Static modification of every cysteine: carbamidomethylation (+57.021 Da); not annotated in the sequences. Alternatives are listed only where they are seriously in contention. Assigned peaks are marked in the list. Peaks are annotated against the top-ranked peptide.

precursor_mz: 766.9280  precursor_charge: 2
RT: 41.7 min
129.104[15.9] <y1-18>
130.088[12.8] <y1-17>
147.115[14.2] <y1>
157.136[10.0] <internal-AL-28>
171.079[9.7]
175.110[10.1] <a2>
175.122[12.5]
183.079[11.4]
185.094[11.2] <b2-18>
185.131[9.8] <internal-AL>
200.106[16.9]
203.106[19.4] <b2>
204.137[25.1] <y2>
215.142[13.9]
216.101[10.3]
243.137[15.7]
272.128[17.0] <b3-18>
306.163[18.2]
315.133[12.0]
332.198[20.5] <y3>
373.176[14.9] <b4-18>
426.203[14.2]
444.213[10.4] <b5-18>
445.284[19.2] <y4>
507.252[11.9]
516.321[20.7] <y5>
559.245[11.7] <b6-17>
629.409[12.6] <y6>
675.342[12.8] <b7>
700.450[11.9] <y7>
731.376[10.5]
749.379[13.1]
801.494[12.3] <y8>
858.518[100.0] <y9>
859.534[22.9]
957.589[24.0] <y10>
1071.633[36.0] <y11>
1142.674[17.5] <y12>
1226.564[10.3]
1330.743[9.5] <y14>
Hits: {"TTSTANVGTALALQGK": "99%"}
Formula: C64H113N19O24
Monoisotopic mass: 1531.8206 Da
Precursor mass error: +13.6 ppm
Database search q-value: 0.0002
From protein: Septum site-determining protein MinD (minD, A0A2R8A131)
Position in protein: 17-32
Organism: Carnobacterium divergens

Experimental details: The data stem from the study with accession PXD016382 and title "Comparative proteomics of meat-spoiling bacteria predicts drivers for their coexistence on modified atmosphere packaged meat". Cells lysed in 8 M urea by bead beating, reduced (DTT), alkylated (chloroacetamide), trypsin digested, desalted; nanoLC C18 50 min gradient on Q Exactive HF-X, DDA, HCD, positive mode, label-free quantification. Conditions of this sample: material: bacterial cells; medium: meat simulation medium; time: exponential growth phase. enzyme=trypsin. The measurements used Q Exactive HF-X as the mass spectrometer and HCD for fragmentation.